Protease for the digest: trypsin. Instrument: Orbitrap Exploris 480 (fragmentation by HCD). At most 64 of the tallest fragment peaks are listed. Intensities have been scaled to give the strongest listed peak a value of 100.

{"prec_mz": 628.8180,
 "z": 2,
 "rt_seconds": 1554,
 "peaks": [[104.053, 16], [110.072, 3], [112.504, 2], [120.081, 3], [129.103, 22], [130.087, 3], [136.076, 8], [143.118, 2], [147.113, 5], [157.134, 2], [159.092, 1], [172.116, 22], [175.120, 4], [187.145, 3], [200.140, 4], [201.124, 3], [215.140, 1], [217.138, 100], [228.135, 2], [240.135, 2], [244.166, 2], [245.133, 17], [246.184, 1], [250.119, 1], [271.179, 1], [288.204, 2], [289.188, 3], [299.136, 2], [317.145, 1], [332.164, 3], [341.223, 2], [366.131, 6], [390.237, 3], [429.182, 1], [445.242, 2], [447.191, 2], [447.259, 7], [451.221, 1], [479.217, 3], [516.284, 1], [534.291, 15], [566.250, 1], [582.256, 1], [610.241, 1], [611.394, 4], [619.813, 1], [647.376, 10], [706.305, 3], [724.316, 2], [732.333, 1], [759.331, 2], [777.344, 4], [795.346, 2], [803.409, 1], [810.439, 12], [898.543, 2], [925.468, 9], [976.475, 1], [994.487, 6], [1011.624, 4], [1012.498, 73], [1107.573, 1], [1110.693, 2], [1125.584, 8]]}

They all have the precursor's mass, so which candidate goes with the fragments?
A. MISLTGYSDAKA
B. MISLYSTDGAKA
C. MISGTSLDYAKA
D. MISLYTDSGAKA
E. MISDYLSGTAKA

E, i.e. MISDYLSGTAKA. The matched b and y ions number 7 for A, 7 for B, 6 for C, 7 for D and 12 for E.

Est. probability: 99%
Fragment ions:
y3: 289.188
y4: 390.237
y5: 447.259
y6: 534.291
y7: 647.376
y8: 810.439
y9: 925.468
y10: 1012.498
y11: 1125.584
b2: 245.133
b3: 332.164
b4: 447.191
y2-H2O: 200.140
y2-NH3: 201.124
y3-H2O: 271.179
y6-H2O: 516.284
y10-H2O: 994.487
y11-H2O: 1107.573
b4-H2O: 429.182
a2: 217.138
precursor-H2O^2: 619.813
SGTA internal: 317.145
SDY internal: 366.131
ISDY internal: 479.217
immonium M: 104.053
immonium Y: 136.076